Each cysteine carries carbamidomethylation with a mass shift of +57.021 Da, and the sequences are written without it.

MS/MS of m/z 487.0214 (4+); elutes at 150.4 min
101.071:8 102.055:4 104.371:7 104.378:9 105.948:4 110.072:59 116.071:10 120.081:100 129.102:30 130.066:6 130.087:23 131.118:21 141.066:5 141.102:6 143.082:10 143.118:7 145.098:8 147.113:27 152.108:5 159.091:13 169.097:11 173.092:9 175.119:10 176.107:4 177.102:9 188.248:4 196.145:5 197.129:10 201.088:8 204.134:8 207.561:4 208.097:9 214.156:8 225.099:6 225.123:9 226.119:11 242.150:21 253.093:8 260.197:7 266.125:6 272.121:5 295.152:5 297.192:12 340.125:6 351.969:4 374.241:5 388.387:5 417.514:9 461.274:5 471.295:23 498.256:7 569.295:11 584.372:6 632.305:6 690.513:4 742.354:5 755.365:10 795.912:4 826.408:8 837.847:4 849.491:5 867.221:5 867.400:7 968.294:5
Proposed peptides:
1) LQLGFSHDVVHQLPAGVK, 90%
Modified residues: none
Elemental formula: C89H141N25O24
Calculated mass: 1944.0581 Da
Explained intensity: 56%
Cleavages seen: 8 of 17
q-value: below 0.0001
Source protein: Large ribosomal subunit protein uL6 (rplF, Q7WRA8)
Protein's organism: Bordetella bronchiseptica
Neutral mass: 1944.056 Da
Residues whose order the peaks leave open: L1-Q2, G4-V10, H11-Q12, G16-V17
Marked peaks:
101.071 8 immonium Q
102.055 4 n/a
104.371 7 n/a
104.378 9 n/a
105.948 4 n/a
110.072 59 immonium H
116.071 10 n/a
120.081 100 immonium F
129.102 30 y1-H2O
130.066 6 n/a
130.087 23 y1-NH3
131.118 21 n/a
141.066 5 n/a
141.102 6 internal-PA-CO
143.082 10 n/a
143.118 7 n/a
145.098 8 n/a
147.113 27 y1
152.108 5 y3²⁺
159.091 13 n/a
169.097 11 internal-PA
173.092 9 n/a
175.119 10 n/a
176.107 4 n/a
177.102 9 n/a
188.248 4 n/a
196.145 5 n/a
197.129 10 n/a
201.088 8 n/a
204.134 8 n/a
207.561 4 n/a
208.097 9 n/a
214.156 8 a2
225.099 6 internal-SH
225.123 9 b2-NH3
226.119 11 internal-PAG
242.150 21 b2
253.093 8 internal-HD
260.197 7 n/a
266.125 6 internal-HQ
272.121 5 n/a
295.152 5 n/a
297.192 12 n/a
340.125 6 internal-SHD
351.969 4 n/a
374.241 5 y4
388.387 5 n/a
417.514 9 n/a
461.274 5 n/a
471.295 23 y5
498.256 7 n/a
569.295 11 n/a
584.372 6 y6
632.305 6 n/a
690.513 4 n/a
742.354 5 n/a
755.365 10 n/a
795.912 4 y15²⁺
826.408 8 n/a
837.847 4 n/a
849.491 5 y8
867.221 5 n/a
867.400 7 n/a
968.294 5 n/a

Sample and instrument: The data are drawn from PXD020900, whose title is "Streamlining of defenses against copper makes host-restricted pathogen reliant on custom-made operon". This one is from Bordetella bronchiseptica. Experimental condition: material: cells; medium: Stainer-Scholte medium. enzyme=trypsin. The mass spectrometer used for acquisition was Q Exactive.